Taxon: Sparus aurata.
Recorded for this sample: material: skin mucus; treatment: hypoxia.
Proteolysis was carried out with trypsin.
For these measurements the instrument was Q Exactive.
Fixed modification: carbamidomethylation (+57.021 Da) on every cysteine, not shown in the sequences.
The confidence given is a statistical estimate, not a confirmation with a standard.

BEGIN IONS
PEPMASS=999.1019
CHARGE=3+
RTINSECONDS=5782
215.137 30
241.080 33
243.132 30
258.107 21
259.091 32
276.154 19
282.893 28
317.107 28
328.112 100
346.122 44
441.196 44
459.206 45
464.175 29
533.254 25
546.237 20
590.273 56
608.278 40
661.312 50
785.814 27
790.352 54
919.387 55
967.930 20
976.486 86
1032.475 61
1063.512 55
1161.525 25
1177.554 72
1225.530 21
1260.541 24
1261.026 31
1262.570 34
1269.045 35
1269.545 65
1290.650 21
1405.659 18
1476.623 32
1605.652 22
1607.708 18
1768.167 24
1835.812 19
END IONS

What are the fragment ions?
215.137 int EL-28
241.080 b2-18
243.132 int EL
258.107 int EQ
259.091 b2
276.154 y2
328.112 b3-18
346.122 b3
441.196 b4-18
459.206 b4
533.254 y5
546.237 b5
590.273 y6
661.312 y7
790.352 y8
919.387 y9
1032.475 y10
1161.525 y11
1225.530 y21^2+
1260.541 b22^2+
1262.570 y12
1269.045 y22^2+
1269.545 y22^2+ iso1
1476.623 b12
1605.652 b13

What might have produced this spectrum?
[Acetyl]-SESLSCVEQREEEQTELEEAGGAEEK
Confidence: 0.99

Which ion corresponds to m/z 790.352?
Peak m/z 790.352 -> y8: the last 8 residues (EAGGAEEK), charge 1+.

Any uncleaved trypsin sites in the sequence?
The missed-cleavage count is 1, with no cut after R10.

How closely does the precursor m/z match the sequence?
The theoretical value, m/z 999.1034, yields a relative error of -1.5 ppm.

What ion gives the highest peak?
The peak at m/z 328.112 belongs to b3-18, i.e. the first 3 residues (SES), charge 1+ after loss of water.